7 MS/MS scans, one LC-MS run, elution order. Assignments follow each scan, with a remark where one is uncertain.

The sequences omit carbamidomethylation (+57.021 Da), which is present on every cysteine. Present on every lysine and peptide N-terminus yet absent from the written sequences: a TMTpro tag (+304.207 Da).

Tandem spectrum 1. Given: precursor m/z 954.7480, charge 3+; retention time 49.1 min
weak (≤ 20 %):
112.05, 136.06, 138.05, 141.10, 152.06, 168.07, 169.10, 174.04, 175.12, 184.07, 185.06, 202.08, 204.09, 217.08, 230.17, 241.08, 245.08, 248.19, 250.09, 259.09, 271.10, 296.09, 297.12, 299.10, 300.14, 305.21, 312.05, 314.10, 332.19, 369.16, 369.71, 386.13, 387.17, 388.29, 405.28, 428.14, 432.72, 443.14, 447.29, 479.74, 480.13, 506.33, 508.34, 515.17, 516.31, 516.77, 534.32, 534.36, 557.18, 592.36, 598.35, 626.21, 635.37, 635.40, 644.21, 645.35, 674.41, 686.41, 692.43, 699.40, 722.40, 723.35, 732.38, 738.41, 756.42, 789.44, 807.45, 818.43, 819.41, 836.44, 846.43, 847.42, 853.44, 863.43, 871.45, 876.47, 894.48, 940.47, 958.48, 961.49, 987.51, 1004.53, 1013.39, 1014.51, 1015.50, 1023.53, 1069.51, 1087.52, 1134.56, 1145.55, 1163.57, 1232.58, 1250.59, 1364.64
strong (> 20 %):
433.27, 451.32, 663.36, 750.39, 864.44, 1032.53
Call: QTESNPAMSNS[Phospho]DEESN[Deamidated]GTM[Oxidation]K, probability 90%
Peak assignments: 864.44 -> b5 | 1032.53 -> b7 | 451.32 -> y1 | 663.36 -> b3 | 750.39 -> b4 | 433.27 -> b1 | 692.43 -> y4-CH4SO | 807.45 -> y5-CH4SO | 534.36 -> y2-CH4SO | 894.48 -> y6-CH4SO | 756.42 -> y4 | 961.49 -> b6 | 846.43 -> b5-H2O | 871.45 -> y5 | 836.44 -> a5 | 958.48 -> y6 | 598.35 -> y2 | 1004.53 -> a7 | 699.40 -> y3 | 1163.57 -> b8 | 534.32 -> b2 | 305.21 -> cleaved tag | 1015.50 -> b7-NH3 | 635.40 -> y3-CH4SO | 645.35 -> b3-H2O | 732.38 -> b4-H2O | 847.42 -> b5-NH3 | 202.08 -> internal SN | 169.10 -> internal PA | 1232.58 -> b9-H2O | 1023.53 -> y7-CH4SO | 1250.59 -> b9 | 635.37 -> a3 | 369.71 -> y4-H2O 2+ | 141.10 -> internal PA-CO | 405.28 -> a1 | 1087.52 -> y7 | 853.44 -> y5-H2O | 1145.55 -> b8-H2O | 722.40 -> a4 | 184.07 -> internal SN-H2O | 1069.51 -> y7-H2O | 387.17 -> internal PAMS | 1364.64 -> b10 | 506.33 -> a2 | 259.09 -> internal EE | 300.14 -> internal PAM | 1014.51 -> b7-H2O | 738.41 -> y4-H2O | 516.31 -> b2-H2O | 241.08 -> internal EE-H2O | 217.08 -> internal ES | 940.47 -> y6-H2O | 479.74 -> y6 2+ | 245.08 -> internal DE

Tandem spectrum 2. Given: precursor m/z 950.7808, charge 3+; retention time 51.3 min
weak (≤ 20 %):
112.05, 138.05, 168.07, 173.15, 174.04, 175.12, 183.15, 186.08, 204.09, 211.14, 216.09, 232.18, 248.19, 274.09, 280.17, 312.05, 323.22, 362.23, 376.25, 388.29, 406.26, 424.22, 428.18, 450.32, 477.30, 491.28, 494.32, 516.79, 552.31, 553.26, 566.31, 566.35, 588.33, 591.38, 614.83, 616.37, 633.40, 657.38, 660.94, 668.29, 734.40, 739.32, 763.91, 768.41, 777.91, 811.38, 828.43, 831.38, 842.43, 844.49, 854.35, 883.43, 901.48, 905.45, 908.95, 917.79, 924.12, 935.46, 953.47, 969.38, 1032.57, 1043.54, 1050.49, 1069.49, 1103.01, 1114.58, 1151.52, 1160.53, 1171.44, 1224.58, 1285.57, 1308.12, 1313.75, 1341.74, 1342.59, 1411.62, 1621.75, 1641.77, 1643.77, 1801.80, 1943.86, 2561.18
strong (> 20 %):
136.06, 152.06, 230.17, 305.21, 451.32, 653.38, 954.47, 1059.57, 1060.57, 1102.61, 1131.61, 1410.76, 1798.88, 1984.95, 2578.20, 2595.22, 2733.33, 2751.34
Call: TARPNSEAPLSGSEDADDS[Phospho]N[Deamidated]K, probability 90%
Peak assignments: 451.32 -> y1 | 1060.57 -> b7 | 1798.88 -> b15-H2O | 1131.61 -> b8 | 305.21 -> cleaved tag | 1984.95 -> b17-H2O | 1410.76 -> b11-H2O | 566.35 -> y2 | 566.31 -> b8 2+ | 1151.52 -> b20-H3PO4 2+ | 1341.74 -> b10 | 616.37 -> b3-NH3 | 811.38 -> y13-H3PO4 2+ | 1032.57 -> a7 | 1050.49 -> b18-H2O 2+ | 614.83 -> b9 2+ | 1114.58 -> b8-NH3 | 1313.75 -> a10 | 734.40 -> b12-H2O 2+ | 633.40 -> b3 | 777.91 -> b13-H2O 2+ | 477.30 -> b2 | 908.95 -> b15 2+ | 406.26 -> b1 | 1621.75 -> y13-H3PO4 | 1411.62 -> y11-H3PO4 | 842.43 -> b14-H2O 2+ | 844.49 -> b5 | 1043.54 -> b7-NH3 | 935.46 -> b16-H2O 2+ | 428.18 -> internal PNSE

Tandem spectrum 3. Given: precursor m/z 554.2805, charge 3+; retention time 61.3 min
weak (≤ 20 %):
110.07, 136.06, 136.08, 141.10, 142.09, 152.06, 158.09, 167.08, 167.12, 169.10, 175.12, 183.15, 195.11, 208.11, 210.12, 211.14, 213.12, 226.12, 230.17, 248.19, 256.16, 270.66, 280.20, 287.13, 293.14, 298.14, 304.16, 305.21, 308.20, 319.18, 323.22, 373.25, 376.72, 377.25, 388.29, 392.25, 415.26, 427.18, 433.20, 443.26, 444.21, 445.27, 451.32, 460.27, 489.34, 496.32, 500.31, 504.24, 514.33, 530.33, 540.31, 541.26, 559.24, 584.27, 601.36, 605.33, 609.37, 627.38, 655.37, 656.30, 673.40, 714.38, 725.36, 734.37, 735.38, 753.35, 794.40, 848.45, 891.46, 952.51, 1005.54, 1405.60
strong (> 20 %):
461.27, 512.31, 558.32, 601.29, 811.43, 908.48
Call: SS[Phospho]PPPPLPAEER, probability 98%
Peak assignments: 811.43 -> y7 | 908.48 -> y8 | 601.29 -> y5 | 558.32 -> b3-H3PO4 | 461.27 -> b2-H3PO4 | 304.16 -> y2 | 175.12 -> y1 | 584.27 -> y5-NH3 | 655.37 -> b4-H3PO4 | 714.38 -> y6 | 725.36 -> a4 | 305.21 -> cleaved tag | 559.24 -> b2 | 753.35 -> b4 | 656.30 -> b3 | 1005.54 -> y9 | 504.24 -> y4 | 298.14 -> internal PAE | 183.15 -> internal PL-CO | 169.10 -> internal PA | 427.18 -> internal PAEE | 308.20 -> internal PPL | 891.46 -> y8-NH3 | 392.25 -> b1 | 794.40 -> y7-NH3 | 195.11 -> internal PP | 211.14 -> internal PL | 158.09 -> y1-NH3 | 167.12 -> internal PP-CO | 141.10 -> internal PA-CO | 433.20 -> y3 | 605.33 -> internal PPLPAE | 287.13 -> y2-NH3

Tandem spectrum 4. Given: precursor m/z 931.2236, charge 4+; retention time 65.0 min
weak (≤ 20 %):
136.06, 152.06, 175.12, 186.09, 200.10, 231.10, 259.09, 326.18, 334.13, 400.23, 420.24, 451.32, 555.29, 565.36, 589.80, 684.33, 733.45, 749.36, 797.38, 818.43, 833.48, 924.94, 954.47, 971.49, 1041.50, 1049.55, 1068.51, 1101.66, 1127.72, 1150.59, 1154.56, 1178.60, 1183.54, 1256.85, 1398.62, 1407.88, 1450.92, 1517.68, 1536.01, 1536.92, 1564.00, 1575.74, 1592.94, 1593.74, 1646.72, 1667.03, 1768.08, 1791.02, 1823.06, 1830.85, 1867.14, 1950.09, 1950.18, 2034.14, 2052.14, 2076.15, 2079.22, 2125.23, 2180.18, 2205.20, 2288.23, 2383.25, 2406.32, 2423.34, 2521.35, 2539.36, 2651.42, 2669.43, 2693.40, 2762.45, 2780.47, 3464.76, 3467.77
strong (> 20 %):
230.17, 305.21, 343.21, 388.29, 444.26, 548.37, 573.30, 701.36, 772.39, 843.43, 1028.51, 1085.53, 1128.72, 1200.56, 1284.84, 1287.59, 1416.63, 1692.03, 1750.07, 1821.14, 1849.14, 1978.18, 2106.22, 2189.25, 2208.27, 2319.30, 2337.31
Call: DKKPSLEGVEETES[Phospho]N[Deamidated]GGQAAQETPAR, probability 90%
Peak assignments: 1085.53 -> y11 | 772.39 -> y7 | 843.43 -> y8 | 1200.56 -> y12 | 1284.84 -> b3 | 1978.18 -> b10-H2O | 701.36 -> y6 | 444.26 -> y4 | 2337.31 -> b13-H2O | 343.21 -> y3 | 1849.14 -> b9-H2O | 2208.27 -> b12-H2O | 573.30 -> y5 | 1028.51 -> y10 | 1750.07 -> b8-H2O | 305.21 -> cleaved tag | 420.24 -> b1 | 326.18 -> y3-NH3 | 1450.92 -> b5-H2O | 175.12 -> y1 | 971.49 -> y9 | 1564.00 -> b6-H2O | 1068.51 -> y11-NH3 | 684.33 -> y6-NH3 | 1183.54 -> y12-NH3 | 2125.23 -> b11 | 954.47 -> y9-NH3 | 1256.85 -> a3 | 2539.36 -> b15-H3PO4 | 1867.14 -> b9 | 186.09 -> internal GQ | 1398.62 -> y14-H3PO4 | 1768.08 -> b8 | 231.10 -> internal ET | 200.10 -> internal QA | 555.29 -> y5-H2O

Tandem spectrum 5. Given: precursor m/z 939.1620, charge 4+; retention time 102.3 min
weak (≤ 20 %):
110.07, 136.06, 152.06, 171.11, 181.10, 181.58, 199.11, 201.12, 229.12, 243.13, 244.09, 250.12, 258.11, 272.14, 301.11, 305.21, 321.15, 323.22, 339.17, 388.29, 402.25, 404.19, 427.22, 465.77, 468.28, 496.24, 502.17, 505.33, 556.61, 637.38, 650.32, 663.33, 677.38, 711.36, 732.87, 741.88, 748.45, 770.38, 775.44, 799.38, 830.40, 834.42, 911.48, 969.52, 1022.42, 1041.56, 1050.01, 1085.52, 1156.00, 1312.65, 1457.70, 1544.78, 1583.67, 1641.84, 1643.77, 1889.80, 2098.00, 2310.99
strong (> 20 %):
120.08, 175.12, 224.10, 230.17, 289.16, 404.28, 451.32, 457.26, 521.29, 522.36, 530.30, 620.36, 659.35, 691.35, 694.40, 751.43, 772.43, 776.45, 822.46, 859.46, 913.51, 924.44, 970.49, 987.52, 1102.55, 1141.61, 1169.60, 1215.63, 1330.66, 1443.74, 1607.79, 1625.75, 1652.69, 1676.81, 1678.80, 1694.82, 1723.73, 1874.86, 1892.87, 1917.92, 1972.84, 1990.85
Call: SNS[Phospho]FSDEREFS[Phospho]APST[Phospho]PTGTLEFAGGDAK, probability 20% / SNS[Phospho]FSDEREFS[Phospho]APS[Phospho]TPTGTLEFAGGDAK, probability 10% / SNS[Phospho]FSDEREFSAPS[Phospho]T[Phospho]PTGTLEFAGGDAK, probability 5% / S[Phospho]NSFSDEREFS[Phospho]APST[Phospho]PTGTLEFAGGDAK, probability 5% / other, probability 60%
Localization is not certain.
Peak assignments, assuming the first: 751.43 -> y5 | 451.32 -> y1 | 1723.73 -> b12-H3PO4 | 522.36 -> y2 | 620.36 -> y3-NH3 | 822.46 -> y6 | 924.44 -> b6-H3PO4 | 120.08 -> immonium F | 1652.69 -> b11-H3PO4 | 694.40 -> y4 | 305.21 -> cleaved tag | 677.38 -> y4-NH3 | 637.38 -> y3 | 969.52 -> y7 | 1583.67 -> b10 | 505.33 -> y2-NH3 | 301.11 -> internal AGGD | 1022.42 -> b6 | 244.09 -> internal GDA

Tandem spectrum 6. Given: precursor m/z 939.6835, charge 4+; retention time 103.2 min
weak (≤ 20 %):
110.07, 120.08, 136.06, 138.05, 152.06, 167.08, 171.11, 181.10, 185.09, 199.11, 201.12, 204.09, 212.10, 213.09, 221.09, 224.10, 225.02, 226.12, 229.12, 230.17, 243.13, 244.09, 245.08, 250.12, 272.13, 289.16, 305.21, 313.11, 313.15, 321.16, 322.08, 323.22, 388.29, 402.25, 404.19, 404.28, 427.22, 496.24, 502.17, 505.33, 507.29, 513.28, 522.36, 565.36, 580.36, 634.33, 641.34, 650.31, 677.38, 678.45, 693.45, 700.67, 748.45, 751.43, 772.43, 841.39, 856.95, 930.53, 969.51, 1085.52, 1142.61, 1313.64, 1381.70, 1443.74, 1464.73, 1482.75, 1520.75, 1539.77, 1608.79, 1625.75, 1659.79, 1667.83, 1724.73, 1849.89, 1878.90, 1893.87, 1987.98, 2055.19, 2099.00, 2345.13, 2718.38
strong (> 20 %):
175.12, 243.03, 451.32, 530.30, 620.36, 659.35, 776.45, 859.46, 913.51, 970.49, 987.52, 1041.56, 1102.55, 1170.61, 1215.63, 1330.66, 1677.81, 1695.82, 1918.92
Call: VTN[Deamidated]GVHQEPNTGSSPGS[Phospho]PT[Phospho]LDIDQSIEQLNR, probability 90%
Peak assignments: 1170.61 -> b8 | 1102.55 -> y9 | 1330.66 -> y11 | 1695.82 -> b14-H2O | 859.46 -> y7 | 913.51 -> b6 | 1041.56 -> b7 | 987.52 -> y8 | 1215.63 -> y10 | 620.36 -> b3 | 776.45 -> b5 | 659.35 -> y5 | 530.30 -> y4 | 175.12 -> y1 | 970.49 -> y8-NH3 | 1381.70 -> b10 | 772.43 -> y6 | 404.28 -> b1 | 289.16 -> y2 | 1608.79 -> b13-H2O | 1085.52 -> y9-NH3 | 1443.74 -> y12 | 1539.77 -> b12 | 748.45 -> a5 | 402.25 -> y3 | 1142.61 -> a8 | 110.07 -> immonium H | 305.21 -> cleaved tag | 677.38 -> b4 | 505.33 -> b2 | 201.12 -> internal SI | 1849.89 -> b16-H2O | 1464.73 -> b11-H2O | 1482.75 -> b11 | 212.10 -> internal PN | 229.12 -> internal LD | 272.13 -> y2-NH3 | 167.08 -> internal SP-H2O | 634.33 -> b9 2+ | 322.08 -> internal PGS[Phospho] | 313.15 -> internal PNT | 185.09 -> internal SP | 513.28 -> y4-NH3 | 244.09 -> internal DQ | 969.51 -> y8-H2O | 1313.64 -> y11-NH3 | 641.34 -> y5-H2O | 243.13 -> internal IE

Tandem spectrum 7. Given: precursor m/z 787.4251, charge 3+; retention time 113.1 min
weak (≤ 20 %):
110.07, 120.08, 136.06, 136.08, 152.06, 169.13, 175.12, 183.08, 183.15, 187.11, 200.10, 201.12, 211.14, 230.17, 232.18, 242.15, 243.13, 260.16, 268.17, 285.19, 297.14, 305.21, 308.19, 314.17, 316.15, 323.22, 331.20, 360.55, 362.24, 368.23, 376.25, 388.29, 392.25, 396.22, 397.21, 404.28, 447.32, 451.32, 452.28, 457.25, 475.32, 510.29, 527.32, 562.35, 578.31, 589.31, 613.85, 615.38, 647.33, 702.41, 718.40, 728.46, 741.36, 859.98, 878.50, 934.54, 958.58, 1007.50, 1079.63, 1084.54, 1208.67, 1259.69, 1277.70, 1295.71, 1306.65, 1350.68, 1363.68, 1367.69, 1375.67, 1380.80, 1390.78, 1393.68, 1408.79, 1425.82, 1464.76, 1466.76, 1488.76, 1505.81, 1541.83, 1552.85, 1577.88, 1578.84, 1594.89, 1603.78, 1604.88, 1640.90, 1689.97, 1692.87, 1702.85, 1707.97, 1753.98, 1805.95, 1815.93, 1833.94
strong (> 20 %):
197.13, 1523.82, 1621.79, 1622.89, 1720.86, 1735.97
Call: SGES[Phospho]KESLDVIPVAQL, probability 99%
Peak assignments: 1523.82 -> b9-H3PO4 | 1621.79 -> b9 | 1622.89 -> b10-H3PO4 | 1720.86 -> b10 | 197.13 -> internal PV | 1735.97 -> b11-H3PO4 | 169.13 -> internal PV-CO | 527.32 -> y5 | 242.15 -> y2-H2O | 200.10 -> internal AQ | 1208.67 -> b6-H3PO4 | 268.17 -> internal PVA | 1833.94 -> b11 | 1306.65 -> b6 | 243.13 -> y2-NH3 | 396.22 -> internal PVAQ | 1079.63 -> b5-H3PO4 | 1375.67 -> b7-H2O | 1295.71 -> b7-H3PO4 | 1692.87 -> a10 | 1488.76 -> b8-H2O | 331.20 -> y3 | 260.16 -> y2 | 1603.78 -> b9-H2O | 314.17 -> y3-NH3 | 647.33 -> b4-H3PO4 | 305.21 -> cleaved tag | 1408.79 -> b8-H3PO4 | 392.25 -> b1 | 1805.95 -> a11 | 1702.85 -> b10-H2O | 578.31 -> b3 | 1393.68 -> b7 | 316.15 -> internal SLD | 510.29 -> y5-NH3 | 589.31 -> b5 2+ | 211.14 -> internal IP | 1815.93 -> b11-H2O | 562.35 -> internal KE | 201.12 -> internal SL | 183.15 -> internal IP-CO

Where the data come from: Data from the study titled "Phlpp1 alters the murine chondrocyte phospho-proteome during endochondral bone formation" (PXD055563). Species sampled: Mus musculus. Sample conditions: material: chondrocytes; extract: phosphopeptide enriched (Fe-NTA); fraction: 07. Cleavage enzyme: trypsin. Analysis was carried out on Orbitrap Fusion Lumos.